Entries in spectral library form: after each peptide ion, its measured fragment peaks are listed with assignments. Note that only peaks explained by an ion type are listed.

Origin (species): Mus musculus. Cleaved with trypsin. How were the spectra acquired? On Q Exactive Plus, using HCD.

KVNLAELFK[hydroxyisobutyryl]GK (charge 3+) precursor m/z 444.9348
102.055:21 <imm(E)>
120.081:93 <imm(F)>
129.103:31 <y1-H2O>
186.124:10 <y2-H2O>
200.176:10 <a2>
204.135:56 <y2>
228.135:20 <internal-NL>
272.161:10 <internal-K[hydroxyisobutyryl]G>
299.172:12 <internal-NLA>
324.203:10 <b3-H2O>
325.188:17 <b3-NH3>
342.214:28 <b3>
362.208:22 <internal-FK[hydroxyisobutyryl]>
400.258:13 <y3-H2O>
418.267:100 <y3>
427.304:29 <a4>
438.273:18 <b4-NH3>
455.299:49 <b4>
498.342:11 <a5>
526.336:23 <b5>
565.336:84 <y4>
655.379:27 <b6>
678.421:25 <y5>
807.465:16 <y6>
Estimated probability: 90%

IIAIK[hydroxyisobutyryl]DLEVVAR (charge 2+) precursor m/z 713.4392
157.134:18 <internal-IA-CO>
175.119:16 <y1>
185.128:8 <internal-IA>
199.181:100 <a2>
227.176:78 <b2>
246.156:13 <y2>
298.212:44 <b3>
300.228:7 <internal-IK[hydroxyisobutyryl]-CO>
328.223:9 <internal-IK[hydroxyisobutyryl]>
330.166:10 <internal-K[hydroxyisobutyryl]D>
345.223:13 <y3>
401.219:34 <y7 2+>
443.252:12 <internal-IK[hydroxyisobutyryl]D>
444.291:14 <y4>
573.333:20 <y5>
686.420:40 <y6>
801.449:79 <y7>
1015.583:96 <y8>
1128.667:40 <y9>
1199.704:93 <y10>
Estimated probability: 90%

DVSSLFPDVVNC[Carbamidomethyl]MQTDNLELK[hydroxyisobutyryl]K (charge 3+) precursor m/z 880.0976
120.081:36 <imm(F)>
129.102:20 <y1-H2O>
130.086:11 <y1-NH3>
147.113:19 <y1>
187.108:100 <a2>
201.124:11 <internal-SL>
213.087:75 <internal-PD>
215.103:69 <b2>
275.081:20 <internal-NC[Carbamidomethyl]>
284.124:20 <b3-H2O>
302.134:13 <b3>
312.156:67 <internal-PDV>
360.156:18 <internal-FPD>
361.246:56 <y2>
371.158:49 <b4-H2O>
389.168:13 <b4>
411.224:27 <internal-PDVV>
474.259:12 <a5>
474.332:28 <y3>
484.244:28 <b5-H2O>
502.250:11 <b5>
525.265:16 <internal-PDVVN>
603.375:30 <y4>
830.501:18 <y6>
945.518:20 <y7>
1046.586:31 <y8>
1157.609:19 <y9-NH3>
1174.627:17 <y9>
1305.667:18 <y10>
Estimated probability: 90%